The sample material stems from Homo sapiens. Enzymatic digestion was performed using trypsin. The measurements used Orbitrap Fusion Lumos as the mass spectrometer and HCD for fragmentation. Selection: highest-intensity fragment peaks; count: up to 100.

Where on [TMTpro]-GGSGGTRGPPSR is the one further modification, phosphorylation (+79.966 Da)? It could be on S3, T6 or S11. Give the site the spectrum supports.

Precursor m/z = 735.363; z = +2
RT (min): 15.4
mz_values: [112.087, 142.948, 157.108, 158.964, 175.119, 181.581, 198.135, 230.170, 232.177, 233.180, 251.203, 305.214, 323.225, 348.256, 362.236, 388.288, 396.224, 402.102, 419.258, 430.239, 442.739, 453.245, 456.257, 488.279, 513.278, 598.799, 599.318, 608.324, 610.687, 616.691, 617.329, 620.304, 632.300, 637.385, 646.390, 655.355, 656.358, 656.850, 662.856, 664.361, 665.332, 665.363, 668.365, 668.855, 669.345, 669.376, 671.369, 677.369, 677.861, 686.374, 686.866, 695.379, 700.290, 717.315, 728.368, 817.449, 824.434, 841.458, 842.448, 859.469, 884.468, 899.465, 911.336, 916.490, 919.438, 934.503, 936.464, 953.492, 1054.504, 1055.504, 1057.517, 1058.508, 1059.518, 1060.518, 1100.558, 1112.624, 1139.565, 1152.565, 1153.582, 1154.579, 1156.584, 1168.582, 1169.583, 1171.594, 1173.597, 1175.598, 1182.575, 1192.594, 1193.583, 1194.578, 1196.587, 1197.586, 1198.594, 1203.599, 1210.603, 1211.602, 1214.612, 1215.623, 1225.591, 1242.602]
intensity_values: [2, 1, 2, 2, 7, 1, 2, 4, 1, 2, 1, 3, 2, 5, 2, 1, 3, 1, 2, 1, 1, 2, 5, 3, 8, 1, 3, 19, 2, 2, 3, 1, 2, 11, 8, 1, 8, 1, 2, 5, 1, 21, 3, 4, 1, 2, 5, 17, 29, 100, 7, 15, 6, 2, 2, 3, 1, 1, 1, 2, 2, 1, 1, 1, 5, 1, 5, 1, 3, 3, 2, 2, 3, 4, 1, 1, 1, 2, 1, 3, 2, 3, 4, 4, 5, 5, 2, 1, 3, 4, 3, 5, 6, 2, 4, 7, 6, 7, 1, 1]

S3 is the site: [TMTpro]-GGS[Phospho]GGTRGPPSR. With the modification on S3 there is a fit to y9++ at 442.739 and y9 at 884.468; with it on T6 there is not. For y4 at 456.257, y5 at 513.278 and y9 at 884.468, S3 gives a match and placement on S11 gives none.

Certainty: very strong, 99%
Matched peaks: immonium R-NH3 at 112.087 | y1-H2O at 157.108 | y1 at 175.119 | intact tag at 305.214 | b1 at 362.236 | b2 at 419.258 | b7-H3PO4++ at 430.239 | y9++ at 442.739 | y4 at 456.257 | b3-H3PO4 at 488.279 | y5 at 513.278 | b11-H3PO4++ at 599.318 | y6 at 669.376 | prec-H3PO4++ at 686.374 | b7-H3PO4 at 859.469 | y9 at 884.468 | b8-H3PO4 at 916.490 | y10-H3PO4 at 953.492